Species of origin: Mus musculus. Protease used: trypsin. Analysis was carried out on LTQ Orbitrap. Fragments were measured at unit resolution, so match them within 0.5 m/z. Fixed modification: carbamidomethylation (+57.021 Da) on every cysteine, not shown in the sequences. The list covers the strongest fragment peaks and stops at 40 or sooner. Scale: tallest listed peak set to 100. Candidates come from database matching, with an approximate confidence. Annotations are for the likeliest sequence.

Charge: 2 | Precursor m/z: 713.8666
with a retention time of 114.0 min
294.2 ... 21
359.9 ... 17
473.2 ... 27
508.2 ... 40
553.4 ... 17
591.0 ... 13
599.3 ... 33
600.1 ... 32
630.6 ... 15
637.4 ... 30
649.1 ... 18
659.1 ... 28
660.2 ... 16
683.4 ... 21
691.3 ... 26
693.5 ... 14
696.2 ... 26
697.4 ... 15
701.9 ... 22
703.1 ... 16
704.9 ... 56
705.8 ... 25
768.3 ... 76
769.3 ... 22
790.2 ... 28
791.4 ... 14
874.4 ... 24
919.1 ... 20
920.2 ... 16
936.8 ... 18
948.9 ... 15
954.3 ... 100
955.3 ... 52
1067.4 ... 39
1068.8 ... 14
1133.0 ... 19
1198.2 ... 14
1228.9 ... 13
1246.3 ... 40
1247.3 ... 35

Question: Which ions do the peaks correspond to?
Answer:
y2 +IR(+6): 294.2
y4 +DV: 508.2
y5 +E: 637.4
y6 +M: 768.3
y7 +W: 954.3
y8 +L: 1067.4
y9 +M: 1198.2
b3 +DLM: 359.9
b4 +L: 473.2
b5 +W: 659.1
b6 +M: 790.2
b7 +E: 919.1
b10 +DVI: 1246.3
parent-H2O^2+: 704.9
y6 iso1: 769.3
b6 iso1: 791.4
y7 iso1: 955.3
b10 iso1: 1247.3

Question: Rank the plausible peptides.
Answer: DLMLWMEDVIR(+6), 99%